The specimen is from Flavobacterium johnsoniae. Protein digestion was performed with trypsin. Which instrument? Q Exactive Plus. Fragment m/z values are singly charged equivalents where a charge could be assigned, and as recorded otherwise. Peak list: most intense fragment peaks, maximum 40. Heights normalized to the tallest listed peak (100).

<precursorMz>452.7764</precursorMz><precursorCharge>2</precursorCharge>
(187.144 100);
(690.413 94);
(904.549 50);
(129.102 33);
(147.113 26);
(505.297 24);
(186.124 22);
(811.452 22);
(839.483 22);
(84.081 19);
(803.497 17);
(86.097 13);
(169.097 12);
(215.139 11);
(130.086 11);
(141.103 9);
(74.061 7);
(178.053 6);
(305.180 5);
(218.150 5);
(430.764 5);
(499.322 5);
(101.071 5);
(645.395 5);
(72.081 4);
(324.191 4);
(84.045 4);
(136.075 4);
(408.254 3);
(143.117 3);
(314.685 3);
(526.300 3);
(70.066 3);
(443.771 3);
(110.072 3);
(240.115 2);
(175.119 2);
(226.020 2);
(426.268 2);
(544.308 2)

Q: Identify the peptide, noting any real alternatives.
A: {"TIK(cam)VTSAK": "90%"}

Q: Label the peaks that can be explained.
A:
ion	m/z
Imm-V	72.081
a1	74.061
Imm-K-NH3	84.081
Imm-L/I	86.097
y1-H2O	129.102
y1-NH3	130.086
y1	147.113
a2	187.144
b2	215.139
y2	218.150
y3	305.180
prec-H2O²⁺	443.771
b4	499.322
y5	505.297
y6	690.413
y7	803.497
prec	904.549